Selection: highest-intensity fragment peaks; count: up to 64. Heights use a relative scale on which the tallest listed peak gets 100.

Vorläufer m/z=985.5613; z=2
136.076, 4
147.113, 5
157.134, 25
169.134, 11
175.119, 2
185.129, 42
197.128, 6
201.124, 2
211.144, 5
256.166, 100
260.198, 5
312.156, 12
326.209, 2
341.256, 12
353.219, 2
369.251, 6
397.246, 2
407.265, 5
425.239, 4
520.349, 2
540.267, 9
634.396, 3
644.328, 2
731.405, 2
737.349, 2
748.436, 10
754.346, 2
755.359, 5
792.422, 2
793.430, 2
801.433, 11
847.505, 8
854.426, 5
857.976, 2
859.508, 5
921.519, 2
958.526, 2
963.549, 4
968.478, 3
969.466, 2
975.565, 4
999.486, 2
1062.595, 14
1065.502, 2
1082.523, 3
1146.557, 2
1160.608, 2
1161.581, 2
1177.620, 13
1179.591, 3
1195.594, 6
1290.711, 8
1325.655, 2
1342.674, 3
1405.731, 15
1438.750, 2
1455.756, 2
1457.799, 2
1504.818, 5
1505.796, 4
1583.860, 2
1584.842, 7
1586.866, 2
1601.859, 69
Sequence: AIAIPVDLDSQVNNLFLK
Confidence: high
Modifications: none; Chemical formula: C90H148N22O27; Monoisotopic mass: 1969.0884 Da; Mass error: +10.0 ppm; Intensity explained: 84%; Cleavages seen: 16 of 17; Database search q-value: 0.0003; Protein's organism: Homo sapiens; Measured neutral mass: 1969.108 Da; Order taken from the database: A1-I2
Peaks accounted for: 147.113 = y1; 157.134 = a2; 169.134 = internal PV-CO; 185.129 = b2; 197.128 = internal PV; 211.144 = internal IP; 256.166 = b3; 260.198 = y2; 312.156 = internal PVD; 341.256 = a4; 369.251 = b4; 407.265 = y3; 425.239 = internal IPVD; 520.349 = y4; 540.267 = internal PVDLD; 634.396 = y5; 731.405 = y6-NH3; 748.436 = y6; 792.422 = y14-H2O++; 801.433 = y14++; 847.505 = y7; 857.976 = y15++; 958.526 = y8-NH3; 975.565 = y8; 1062.595 = y9; 1160.608 = y10-NH3; 1177.620 = y10; 1290.711 = y11; 1405.731 = y12; 1504.818 = y13; 1583.860 = y14-H2O; 1584.842 = y14-NH3; 1601.859 = y14

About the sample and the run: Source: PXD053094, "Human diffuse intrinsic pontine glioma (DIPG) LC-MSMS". Species of origin: Homo sapiens. Recorded for this sample: material: anti-Flag immunoprecipitate from whole-cell lysate; extract: Flag affinity pull-down, SDS-PAGE gel bands. The proteins underwent trypsin digestion. Instrument used: Q Exactive HF. Fragmentation used: HCD.